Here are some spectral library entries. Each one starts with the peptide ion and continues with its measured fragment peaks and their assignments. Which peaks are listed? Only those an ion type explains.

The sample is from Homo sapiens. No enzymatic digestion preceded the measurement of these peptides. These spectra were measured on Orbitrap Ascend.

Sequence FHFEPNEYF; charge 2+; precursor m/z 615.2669
110.072 23 (imm(H))
120.081 346 (imm(F))
136.076 829 (imm(Y))
166.087 216 (y1)
212.104 50 (int(PN))
226.082 23 (int(NE-H2O))
244.092 26 (int(NE))
285.135 138 (b2)
293.114 38 (int(EY))
329.150 132 (y2)
341.146 90 (int(EPN))
414.179 27 (int(HFE))
432.204 104 (b3)
442.683 39 (b7-NH3^2)
504.210 34 (int(PNEY))
561.246 275 (b4)
772.341 195 (b6)
873.390 80 (a7)
883.374 50 (b7-H2O)
901.385 999 (b7)
1064.451 302 (b8)
Certainty: almost certain

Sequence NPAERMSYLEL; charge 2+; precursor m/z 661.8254
132.102 107 (y1)
136.076 600 (imm(Y))
195.077 65 (b2-NH3)
212.104 87 (b2)
243.134 744 (y2-H2O)
261.145 67 (y2)
475.215 113 (b8^2)
531.754 64 (b9^2)
596.277 97 (b10^2)
699.327 63 (b6)
786.361 137 (b7)
921.427 162 (a8)
931.406 137 (b8-H2O)
932.395 248 (b8-NH3)
949.420 855 (b8)
1034.514 251 (a9)
1040.508 148 (y8)
1045.480 158 (b9-NH3)
1062.506 999 (b9)
1111.550 187 (y9)
1174.532 74 (b10-NH3)
1191.548 369 (b10)
Certainty: almost certain

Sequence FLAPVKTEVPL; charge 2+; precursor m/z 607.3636
120.081 260 (imm(F))
132.102 16 (y1)
169.134 40 (int(PV-CO))
197.129 24 (int(PV))
229.155 999 (y2)
231.099 18 (int(TE))
233.165 479 (a2)
261.160 266 (b2)
325.223 68 (int(PVK))
328.222 24 (y3)
332.197 45 (b3)
458.261 57 (int(VKTE))
555.313 53 (int(PVKTE))
654.382 648 (int(PVKTEV))
686.411 32 (y6)
882.530 455 (y8)
886.502 140 (b8)
953.572 137 (y9)
967.558 30 (b9-H2O)
985.574 550 (b9)
Certainty: almost certain

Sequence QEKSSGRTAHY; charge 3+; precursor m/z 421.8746
110.071 599 (imm(H))
136.076 755 (imm(Y))
182.081 363 (y1)
240.099 153 (b2-H2O)
319.140 98 (y2)
396.192 100 (y7^2)
416.202 348 (p-NH3^3)
439.710 154 (y8^2)
464.235 106 (b9-H2O^2)
464.732 207 (b9-NH3^2)
495.245 99 (y9-NH3^2)
503.757 149 (y9^2)
542.266 50 (b5-H2O)
560.278 82 (b5)
878.406 124 (y8)
1064.523 999 (b10-H2O)
1065.506 300 (b10-NH3)
1082.521 561 (b10)
Certainty: almost certain